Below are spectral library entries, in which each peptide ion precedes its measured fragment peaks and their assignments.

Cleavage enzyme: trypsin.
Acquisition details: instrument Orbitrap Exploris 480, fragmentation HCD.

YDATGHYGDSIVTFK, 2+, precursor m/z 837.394
120.081=0.71 "Imm-F"
129.102=0.72 "y1-H2O+"
130.086=0.47 "y1-NH3+"
136.076=0.72 "Imm-Y"
147.113=1.00 "y1+"
173.129=0.16 "internal SI-CO"
175.119=0.19
183.112=0.13 "internal SI-H2O"
195.088=0.14 "internal GH"
201.124=0.20 "internal SI"
213.086=0.10
221.128=0.18
228.980=0.16
244.093=0.11
251.102=0.13 "a2+"
258.181=0.27
279.097=0.53 "b2+"
294.181=0.82 "y2+"
296.135=0.12 "internal TGH"
350.135=0.21 "b3+"
358.154=0.11 "internal GHY"
395.229=0.94 "y3+"
454.200=0.11
472.202=0.11
494.298=0.28 "y4+"
576.746=0.12
583.797=0.24 "y10++"
584.297=0.24 "y10++ M+1"
585.293=0.13
612.305=0.18 "y11++"
617.266=0.46 "a6+"
645.263=0.49 "b6+"
662.830=0.16 "y12++"
694.415=0.19 "y6+"
698.344=0.24 "y13++"
755.861=0.12 "y14++"
780.327=0.13 "a7+"
808.324=0.29 "b7+"
819.390=0.10
820.382=0.13
828.887=0.15 "prec-NH3++"
829.387=0.20 "prec-NH3++ M+1"
830.445=0.17
866.464=0.56 "y8+"
980.372=0.21 "b9+"
1029.523=0.65 "y9+"
1049.377=0.22
1067.408=0.39 "b10+"
1068.549=0.46
1069.537=0.20
1152.508=0.14
1162.480=0.31 "b11-H2O+"
1166.580=0.16 "y10+"
1167.597=0.24
1168.576=0.11
1180.491=0.34 "b11+"
1220.636=0.10
1223.603=0.23 "y11+"
1233.550=0.12
1279.558=0.34 "b12+"
1362.590=0.25 "b13-H2O+"
1380.599=0.10 "b13+"
1388.755=0.11
1416.786=0.13
P(correct): 99%